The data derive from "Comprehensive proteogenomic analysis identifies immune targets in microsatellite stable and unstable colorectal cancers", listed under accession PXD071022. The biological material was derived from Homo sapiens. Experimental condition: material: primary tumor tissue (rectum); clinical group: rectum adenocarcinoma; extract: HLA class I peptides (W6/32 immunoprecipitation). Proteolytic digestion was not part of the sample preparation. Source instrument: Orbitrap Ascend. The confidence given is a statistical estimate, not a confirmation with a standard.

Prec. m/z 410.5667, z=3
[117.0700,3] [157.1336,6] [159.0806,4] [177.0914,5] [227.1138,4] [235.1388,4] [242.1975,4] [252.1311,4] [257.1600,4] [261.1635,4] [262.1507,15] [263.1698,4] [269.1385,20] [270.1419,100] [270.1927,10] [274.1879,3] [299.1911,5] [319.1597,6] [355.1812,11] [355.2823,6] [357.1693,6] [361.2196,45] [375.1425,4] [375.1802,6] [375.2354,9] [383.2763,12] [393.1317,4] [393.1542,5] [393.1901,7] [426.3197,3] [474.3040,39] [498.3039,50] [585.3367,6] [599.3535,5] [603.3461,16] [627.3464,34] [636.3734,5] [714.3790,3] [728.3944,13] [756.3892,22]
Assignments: 274.1879: y2 +RV; 361.2196: y3 +S; 474.3040: y4 +I; 603.3461: y5 +E; 270.1927: b2 +RL; 383.2763: b3 +L; 498.3039: b4 +D; 627.3464: b5 +E; 756.3892: b6 +E; 257.1600: y2-NH3; 585.3367: y5-H2O; 714.3790: y6-H2O; 242.1975: a2; 355.2823: a3; 599.3535: a5; 728.3944: a6
First choice: RLLDEEISRV
Match confidence: near certain
Modified residues: none
Molecular formula: C52H92N16O18
Bond coverage: 7 of 9
Order not fixed by the main ion series: R1-L2, R9-V10